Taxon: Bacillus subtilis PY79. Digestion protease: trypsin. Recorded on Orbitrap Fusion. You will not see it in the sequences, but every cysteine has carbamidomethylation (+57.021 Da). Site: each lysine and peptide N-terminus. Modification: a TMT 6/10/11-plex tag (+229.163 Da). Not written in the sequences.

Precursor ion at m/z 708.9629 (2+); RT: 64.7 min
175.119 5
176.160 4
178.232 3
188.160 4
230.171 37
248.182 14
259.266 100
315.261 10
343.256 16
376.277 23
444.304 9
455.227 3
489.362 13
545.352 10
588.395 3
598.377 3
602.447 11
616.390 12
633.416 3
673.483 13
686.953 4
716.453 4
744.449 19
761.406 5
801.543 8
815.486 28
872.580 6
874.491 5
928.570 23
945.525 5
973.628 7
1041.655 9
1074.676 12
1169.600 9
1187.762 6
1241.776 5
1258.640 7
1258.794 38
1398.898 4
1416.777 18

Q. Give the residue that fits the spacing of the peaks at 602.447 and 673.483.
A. The match is alanine (A): gap 71.036, residue mass 71.037.

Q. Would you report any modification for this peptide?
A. No, nothing to report.

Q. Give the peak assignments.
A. cleaved tag at 230.171 | a1 at 315.261 | b1 at 343.256 | y1 at 376.277 | b2 at 444.304 | y2 at 489.362 | b3 at 545.352 | a4 at 588.395 | b4-H2O at 598.377 | y3 at 602.447 | b4 at 616.390 | y4 at 673.483 | a5 at 716.453 | b5 at 744.449 | y5 at 801.543 | b6 at 815.486 | y6 at 872.580 | b7 at 928.570 | y7 at 973.628 | b8 at 1041.655 | y8 at 1074.676

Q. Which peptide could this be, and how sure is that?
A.
- LTTAQALIK | 99%

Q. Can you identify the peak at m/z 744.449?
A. Ion: b5. m/z: 744.449. Corresponds to the first 5 residues (LTTAQ), charge 1+.

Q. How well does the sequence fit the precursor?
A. The expected m/z is 708.9631, making the error -0.4 ppm.

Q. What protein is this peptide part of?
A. 3D-(3,5/4)-trihydroxycyclohexane-1,2-dione hydrolase (iolD, P42415), residues 7 to 15.